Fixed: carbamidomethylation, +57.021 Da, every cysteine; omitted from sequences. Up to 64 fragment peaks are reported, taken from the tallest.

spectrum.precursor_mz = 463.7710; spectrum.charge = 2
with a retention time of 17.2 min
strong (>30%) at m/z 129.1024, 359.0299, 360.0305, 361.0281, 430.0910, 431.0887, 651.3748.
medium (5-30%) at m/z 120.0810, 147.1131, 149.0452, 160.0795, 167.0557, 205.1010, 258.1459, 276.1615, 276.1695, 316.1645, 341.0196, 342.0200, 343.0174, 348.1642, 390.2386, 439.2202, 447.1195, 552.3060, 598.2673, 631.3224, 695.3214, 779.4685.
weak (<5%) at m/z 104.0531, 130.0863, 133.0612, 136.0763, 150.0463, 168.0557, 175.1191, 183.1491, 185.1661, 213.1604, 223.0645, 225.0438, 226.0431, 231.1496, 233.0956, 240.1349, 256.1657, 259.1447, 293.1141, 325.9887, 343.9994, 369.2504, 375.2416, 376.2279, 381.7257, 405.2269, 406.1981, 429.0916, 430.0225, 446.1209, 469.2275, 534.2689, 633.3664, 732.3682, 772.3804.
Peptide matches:
  FKVLYEK [99%]
Elemental formula: C46H71N9O11; Monoisotopic mass: 925.5273 Da; Precursor error: +0.2 ppm; Share of listed intensity explained: 18%; Bond coverage: 5 of 6; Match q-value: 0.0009; Organism: Homo sapiens; Precursor neutral mass: 925.527 Da
Fragment ions: 147.1131 (y1), 439.2202 (y3), 552.3060 (y4), 779.4685 (y6), 390.2386 (y6++), 276.1695 (b2), 375.2416 (b3), 129.1024 (y1-H2O), 130.0863 (y1-NH3), 258.1459 (y2-H2O), 381.7257 (y6-NH3++), 259.1447 (b2-NH3), 120.0810 (Imm-F), 136.0763 (Imm-Y)

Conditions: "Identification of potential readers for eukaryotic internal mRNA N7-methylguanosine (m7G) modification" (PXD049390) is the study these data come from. Material from Homo sapiens was analysed. Digestion was done with trypsin. Spectra were acquired on Orbitrap Fusion Lumos.